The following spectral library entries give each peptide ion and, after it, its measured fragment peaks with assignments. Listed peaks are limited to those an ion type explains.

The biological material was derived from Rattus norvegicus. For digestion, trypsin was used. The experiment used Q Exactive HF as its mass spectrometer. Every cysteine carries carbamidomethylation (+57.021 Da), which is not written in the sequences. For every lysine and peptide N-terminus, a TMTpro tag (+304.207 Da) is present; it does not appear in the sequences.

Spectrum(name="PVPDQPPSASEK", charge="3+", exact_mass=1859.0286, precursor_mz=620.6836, peak_list={
    1019.569: (872, "y7"),
    1001.559: (79, "y7-18"),
    938.526: (18, "b6"),
    922.516: (566, "y6"),
    904.505: (67, "y6-18"),
    841.473: (605, "b5"),
    825.463: (215, "y5"),
    823.459: (43, "b5-18"),
    813.479: (140, "a5"),
    807.452: (36, "y5-18"),
    738.432: (166, "y4"),
    720.420: (17, "y4-18"),
    713.415: (471, "b4"),
    667.394: (293, "y3"),
    649.386: (18, "y3-18"),
    580.362: (126, "y2"),
    569.258: (20, "int(PPSASE)"),
    562.352: (23, "y2-18"),
    501.335: (999, "b2"),
    473.340: (231, "a2"),
    451.320: (268, "y1"),
    440.214: (20, "int(VPDQ)"),
    374.272: (15, "a1"),
    353.182: (39, "int(PPSA)"),
    341.146: (193, "int(PDQ)"),
    305.214: (105, "intact tag"),
    282.145: (61, "int(PPS)"),
    264.134: (35, "int(PPS-18)"),
    256.129: (20, "int(PSA)"),
    238.118: (34, "int(PSA-18)"),
    213.087: (102, "int(PD)"),
    195.113: (30, "int(PP)"),
    185.092: (68, "int(PS)"),
    167.118: (18, "int(PP-28)"),
    167.081: (24, "int(PS-18)"),
    157.097: (33, "int(PS-28)")
})
Probability correct: 99%

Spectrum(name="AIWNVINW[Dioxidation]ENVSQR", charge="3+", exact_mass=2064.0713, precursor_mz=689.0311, peak_list={
    1276.628: (40, "y10"),
    1177.559: (380, "y9"),
    1160.534: (57, "y9-17"),
    1064.475: (731, "y8"),
    1047.449: (150, "y8-17"),
    1001.610: (52, "b6"),
    950.432: (162, "y7"),
    933.406: (161, "y7-17"),
    888.526: (351, "b5"),
    860.531: (71, "a5"),
    789.458: (999, "b4"),
    761.461: (80, "a4"),
    732.365: (155, "y6"),
    675.414: (356, "b3"),
    603.321: (169, "y5"),
    489.335: (603, "b2"),
    489.279: (57, "y4"),
    462.162: (36, "int(NW[Dioxidation]E)"),
    461.340: (37, "a2"),
    390.209: (207, "y3"),
    376.251: (236, "b1"),
    373.183: (33, "y3-17"),
    348.257: (31, "a1"),
    333.120: (38, "int(NW[Dioxidation])"),
    305.214: (53, "intact tag"),
    303.177: (36, "y2"),
    301.129: (89, "int(WN)"),
    175.119: (142, "y1"),
    159.092: (212, "W immonium")
})
Probability correct: 90%